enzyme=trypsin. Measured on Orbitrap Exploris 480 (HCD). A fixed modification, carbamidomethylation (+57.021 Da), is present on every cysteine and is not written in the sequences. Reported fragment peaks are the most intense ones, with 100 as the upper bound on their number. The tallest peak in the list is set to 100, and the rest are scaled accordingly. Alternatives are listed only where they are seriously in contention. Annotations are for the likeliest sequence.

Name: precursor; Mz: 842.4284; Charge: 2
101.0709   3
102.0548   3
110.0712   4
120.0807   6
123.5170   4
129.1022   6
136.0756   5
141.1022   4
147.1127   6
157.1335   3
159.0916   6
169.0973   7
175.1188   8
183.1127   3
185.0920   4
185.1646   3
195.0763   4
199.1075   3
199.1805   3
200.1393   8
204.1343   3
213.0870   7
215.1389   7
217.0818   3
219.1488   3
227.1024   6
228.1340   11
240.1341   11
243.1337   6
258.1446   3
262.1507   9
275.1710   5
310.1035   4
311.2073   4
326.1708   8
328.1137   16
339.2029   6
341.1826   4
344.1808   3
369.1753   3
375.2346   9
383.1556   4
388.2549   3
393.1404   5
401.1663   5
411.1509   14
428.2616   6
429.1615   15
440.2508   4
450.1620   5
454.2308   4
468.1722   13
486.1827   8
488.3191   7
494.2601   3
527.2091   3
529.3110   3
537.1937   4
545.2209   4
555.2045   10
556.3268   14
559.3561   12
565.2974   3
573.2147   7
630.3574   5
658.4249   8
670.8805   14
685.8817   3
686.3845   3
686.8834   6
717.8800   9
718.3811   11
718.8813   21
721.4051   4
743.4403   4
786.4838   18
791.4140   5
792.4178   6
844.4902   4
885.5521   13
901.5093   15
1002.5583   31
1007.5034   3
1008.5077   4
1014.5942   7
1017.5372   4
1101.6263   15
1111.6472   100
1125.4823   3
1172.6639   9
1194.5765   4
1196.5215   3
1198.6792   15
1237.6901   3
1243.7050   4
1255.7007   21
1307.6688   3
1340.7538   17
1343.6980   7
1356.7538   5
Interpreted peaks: 175.12 [y1]; 262.15 [y2]; 375.23 [y3]; 488.32 [y4]; 559.36 [y5]; 658.42 [y6]; 786.48 [y7]; 885.55 [y8]; 1014.59 [y9]; 1111.65 [y10]; 556.33 [y10++]; 1198.68 [y11]; 1255.70 [y12]; 1356.75 [y13]; 213.09 [b2]; 328.11 [b3]; 429.16 [b4]; 486.18 [b5]; 573.21 [b6]; 1237.69 [y12-H2O]; 195.08 [b2-H2O]; 310.10 [b3-H2O]; 411.15 [b4-H2O]; 468.17 [b5-H2O]; 555.20 [b6-H2O]; 185.09 [a2]; 401.17 [a4]; 545.22 [a6]; 199.11 [internal PE-CO]; 200.14 [internal VQ-CO]; 217.08 [internal DT]; 227.10 [internal PE]; 228.13 [internal VQ]; 326.17 [internal PEV]; 454.23 [internal PEVQ]; 101.07 [Q immonium]; 102.05 [E immonium]
Best candidate: [+26.0157]-EGDTGSPEVQVALLSR 85%; else other 15%
Error: -3.1 ppm
From protein: Small ribosomal subunit protein uS15 (rpsO, A0A2A2UGB1)
Taxon: Streptomyces albidoflavus
Order not fixed by the main ion series: E1-G2